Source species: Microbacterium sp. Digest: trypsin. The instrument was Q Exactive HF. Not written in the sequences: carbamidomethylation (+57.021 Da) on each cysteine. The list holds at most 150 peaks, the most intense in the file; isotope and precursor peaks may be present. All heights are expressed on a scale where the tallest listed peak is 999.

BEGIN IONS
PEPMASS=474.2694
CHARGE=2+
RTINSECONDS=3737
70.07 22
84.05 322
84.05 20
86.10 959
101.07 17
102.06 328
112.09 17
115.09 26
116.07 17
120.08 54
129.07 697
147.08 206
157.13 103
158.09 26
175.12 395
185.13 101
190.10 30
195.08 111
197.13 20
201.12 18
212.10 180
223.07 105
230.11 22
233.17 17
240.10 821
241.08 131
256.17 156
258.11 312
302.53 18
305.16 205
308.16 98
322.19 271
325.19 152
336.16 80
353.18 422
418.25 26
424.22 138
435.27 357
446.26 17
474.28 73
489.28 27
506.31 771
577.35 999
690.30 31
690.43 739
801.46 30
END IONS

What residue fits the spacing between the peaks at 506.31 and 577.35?
The match is alanine (A): gap 71.04, residue mass 71.04.

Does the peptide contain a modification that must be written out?
Nope.

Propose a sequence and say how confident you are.
  EQLAALFR [very strong]

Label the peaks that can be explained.
immonium E-H2O at 84.05 | immonium L/I at 86.10 | immonium Q at 101.07 | a1 at 102.06 | immonium R-NH3 at 112.09 | immonium F at 120.08 | internal LA-CO at 157.13 | y1-NH3 at 158.09 | y1 at 175.12 | internal LA at 185.13 | a2 at 230.11 | b2-H2O at 240.10 | b2-NH3 at 241.08 | internal LAA at 256.17 | b2 at 258.11 | y2-NH3 at 305.16 | y2 at 322.19 | b3-H2O at 353.18 | y3-NH3 at 418.25 | b4-H2O at 424.22 | y3 at 435.27 | y4-NH3 at 489.28 | y4 at 506.31 | y5 at 577.35 | y6 at 690.43 | y7-NH3 at 801.46

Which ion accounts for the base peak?
m/z 577.35 is due to y5, that is, the last 5 residues (AALFR), charge 1+.

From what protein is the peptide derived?
Phosphoserine transaminase (serC, A0ACD4B3U8, Microbacterium maritypicum), residues 57 to 64 (other genes whose proteins hold it: 1).